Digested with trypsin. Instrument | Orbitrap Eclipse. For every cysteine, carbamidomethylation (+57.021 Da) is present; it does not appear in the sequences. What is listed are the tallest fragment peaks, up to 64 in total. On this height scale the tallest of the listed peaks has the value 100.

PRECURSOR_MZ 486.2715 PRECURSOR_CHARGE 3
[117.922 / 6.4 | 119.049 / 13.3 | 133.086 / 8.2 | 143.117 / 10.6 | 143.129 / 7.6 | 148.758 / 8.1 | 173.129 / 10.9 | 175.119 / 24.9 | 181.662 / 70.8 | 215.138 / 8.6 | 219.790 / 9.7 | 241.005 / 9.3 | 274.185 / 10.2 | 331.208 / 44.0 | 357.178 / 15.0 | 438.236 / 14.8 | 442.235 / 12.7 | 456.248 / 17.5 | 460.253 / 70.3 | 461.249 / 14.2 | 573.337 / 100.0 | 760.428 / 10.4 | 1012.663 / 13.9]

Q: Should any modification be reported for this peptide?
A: None to report.

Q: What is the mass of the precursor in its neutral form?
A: From (m/z − 1.00728) × 3 we get 1455.793 Da.

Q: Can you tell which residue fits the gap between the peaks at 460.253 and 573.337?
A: That is a gap of 113.084, so it matches leucine or isoleucine (L/I) (residue mass 113.084).

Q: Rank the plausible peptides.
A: SPATVLDSILEGVR
Estimated confidence: confident, 99%

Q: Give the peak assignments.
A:
y1	175.119
y2	274.185
y3	331.208
y4	460.253
y5	573.337
b4	357.178
b5	456.248
y4-H2O	442.235
b5-H2O	438.236

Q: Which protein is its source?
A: Indole-3-glycerol phosphate synthase (trpC, P9WFX7), residues 2 to 15.

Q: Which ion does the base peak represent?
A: mz=573.337; ion=y5; description=the last 5 residues (LEGVR), charge 1+

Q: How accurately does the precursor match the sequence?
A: Theory gives m/z 486.2717; the error is then -0.4 ppm.

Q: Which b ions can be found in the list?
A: b4 and b5.